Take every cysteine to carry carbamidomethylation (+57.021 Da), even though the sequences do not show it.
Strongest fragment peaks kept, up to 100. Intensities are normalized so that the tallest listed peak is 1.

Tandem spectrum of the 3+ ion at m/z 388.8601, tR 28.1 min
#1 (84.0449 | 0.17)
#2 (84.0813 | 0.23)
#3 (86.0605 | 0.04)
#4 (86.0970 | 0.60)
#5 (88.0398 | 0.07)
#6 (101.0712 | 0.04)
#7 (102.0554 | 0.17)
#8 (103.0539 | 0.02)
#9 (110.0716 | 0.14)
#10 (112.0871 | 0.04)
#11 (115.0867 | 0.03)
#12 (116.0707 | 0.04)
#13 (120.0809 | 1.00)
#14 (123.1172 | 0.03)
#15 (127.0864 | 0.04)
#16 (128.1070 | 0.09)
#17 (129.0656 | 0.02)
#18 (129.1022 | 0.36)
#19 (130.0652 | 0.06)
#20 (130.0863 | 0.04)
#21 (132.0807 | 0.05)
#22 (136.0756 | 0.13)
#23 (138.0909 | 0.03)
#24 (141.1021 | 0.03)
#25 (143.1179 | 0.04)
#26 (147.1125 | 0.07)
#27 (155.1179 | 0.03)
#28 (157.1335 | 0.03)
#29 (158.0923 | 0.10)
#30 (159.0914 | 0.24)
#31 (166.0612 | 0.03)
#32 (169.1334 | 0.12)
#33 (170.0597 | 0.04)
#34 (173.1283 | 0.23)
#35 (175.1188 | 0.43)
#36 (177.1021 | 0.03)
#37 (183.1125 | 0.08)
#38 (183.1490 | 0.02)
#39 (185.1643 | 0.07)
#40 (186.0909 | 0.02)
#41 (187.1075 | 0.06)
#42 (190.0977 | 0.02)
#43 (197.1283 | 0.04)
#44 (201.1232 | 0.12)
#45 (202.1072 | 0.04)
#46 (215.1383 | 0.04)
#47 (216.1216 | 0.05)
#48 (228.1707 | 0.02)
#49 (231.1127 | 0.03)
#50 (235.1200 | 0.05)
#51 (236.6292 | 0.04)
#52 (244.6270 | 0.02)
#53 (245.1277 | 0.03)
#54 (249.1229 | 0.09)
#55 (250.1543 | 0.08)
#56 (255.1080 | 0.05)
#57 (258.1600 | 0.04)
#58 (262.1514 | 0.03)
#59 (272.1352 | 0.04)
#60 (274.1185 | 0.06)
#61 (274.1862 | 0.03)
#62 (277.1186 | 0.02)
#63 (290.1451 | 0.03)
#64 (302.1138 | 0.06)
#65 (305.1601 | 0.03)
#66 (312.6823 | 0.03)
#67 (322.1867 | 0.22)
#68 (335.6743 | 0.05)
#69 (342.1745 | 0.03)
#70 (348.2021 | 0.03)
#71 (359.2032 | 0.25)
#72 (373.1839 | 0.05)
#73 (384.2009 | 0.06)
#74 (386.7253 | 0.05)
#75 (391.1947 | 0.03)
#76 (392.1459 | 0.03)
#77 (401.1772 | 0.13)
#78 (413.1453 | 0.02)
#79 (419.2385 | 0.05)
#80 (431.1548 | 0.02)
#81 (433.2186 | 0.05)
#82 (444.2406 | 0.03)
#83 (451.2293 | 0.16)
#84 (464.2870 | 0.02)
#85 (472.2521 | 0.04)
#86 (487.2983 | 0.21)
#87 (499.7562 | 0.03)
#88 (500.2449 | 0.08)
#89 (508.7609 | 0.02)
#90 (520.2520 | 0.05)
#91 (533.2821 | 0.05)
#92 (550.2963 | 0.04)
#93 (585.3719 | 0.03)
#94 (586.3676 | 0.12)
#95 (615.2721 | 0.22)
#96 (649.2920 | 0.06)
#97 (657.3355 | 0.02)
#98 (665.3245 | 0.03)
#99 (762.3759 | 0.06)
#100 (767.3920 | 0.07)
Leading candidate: DREVDVEFR [high]
Modified residues: none; Elemental formula: C49H77N15O18; Share of listed intensity explained: 36%; Bonds covered: 7 of 8; From protein: Homoserine dehydrogenase (PTTT1_LOCUS54765, A0A8J9TFZ9); Position in protein: 141-149; Measured neutral mass: 1163.558 Da; Residues whose order the peaks leave open: D1-R2
Matched peaks:
84.0449	imm(E-H2O)
88.0398	a1
102.0554	imm(E)
112.0871	imm(R-NH3)
120.0809	imm(F)
158.0923	y1-NH3
175.1188	y1
255.1080	b2-NH3
272.1352	b2
305.1601	y2-NH3
322.1867	y2
373.1839	a3
401.1772	b3
433.2186	y3-H2O
451.2293	y3
472.2521	a4
500.2449	b4
550.2963	y4
615.2721	b5
665.3245	y5

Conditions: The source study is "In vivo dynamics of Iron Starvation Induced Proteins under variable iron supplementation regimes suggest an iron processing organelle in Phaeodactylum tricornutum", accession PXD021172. Sampled organism(s): Phaeodactylum tricornutum. The sample: material: cells. Proteins were cut into peptides with trypsin. Data acquired on Q Exactive Plus.